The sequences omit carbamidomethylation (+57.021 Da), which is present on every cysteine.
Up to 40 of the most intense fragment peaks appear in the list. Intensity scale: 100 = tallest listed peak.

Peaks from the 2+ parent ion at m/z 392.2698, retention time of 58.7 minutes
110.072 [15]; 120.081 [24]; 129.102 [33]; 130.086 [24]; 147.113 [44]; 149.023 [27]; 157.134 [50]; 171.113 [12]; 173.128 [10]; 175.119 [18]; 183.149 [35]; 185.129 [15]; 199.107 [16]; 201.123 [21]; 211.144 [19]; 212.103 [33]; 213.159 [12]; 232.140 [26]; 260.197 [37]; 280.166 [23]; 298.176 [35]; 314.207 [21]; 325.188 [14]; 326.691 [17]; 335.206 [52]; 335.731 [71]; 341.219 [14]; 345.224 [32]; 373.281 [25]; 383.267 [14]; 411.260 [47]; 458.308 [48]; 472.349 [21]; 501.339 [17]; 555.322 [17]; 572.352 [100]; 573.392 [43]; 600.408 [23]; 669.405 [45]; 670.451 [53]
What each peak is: 147.11 [y(1) +K]; 260.20 [y(2) +L]; 373.28 [y(3) +L]; 472.35 [y(4) +V]; 573.39 [y(5) +T]; 670.45 [y(6) +P]; 335.73 [y(6)²⁺]; 211.14 [b(2) +LP]; 411.26 [b(4) +TV]; 129.10 [y(1)-H2O]; 130.09 [y(1)-NH3]; 183.15 [a(2)]; 383.27 [p-H2O²⁺]; 280.17 [int. PTV-H2O]; 298.18 [int. PTV]; 314.21 [int. TVL]
First choice: LPTVLLK [0.75]; else LPTVLIK [0.10]; else LPLSLLK [0.10]
Neutral mass: 782.525 Da
Looks chimeric with: LPNLLGR, charge 2, m/z 391.75; its peaks: 175.12 [y(1)]; 232.14 [y(2)]; 325.19 [b(3)]; 345.22 [y(3)]; 458.31 [y(4)]; 572.35 [y(5)]; 669.41 [y(6)]

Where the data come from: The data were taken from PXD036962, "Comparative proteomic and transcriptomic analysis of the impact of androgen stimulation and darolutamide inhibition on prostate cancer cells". Sample: Homo sapiens. Sample conditions: strain: VCaP; material: prostate cancer cell line. Protease for the digest: trypsin. Instrument: Q Exactive Plus; fragmentation: HCD.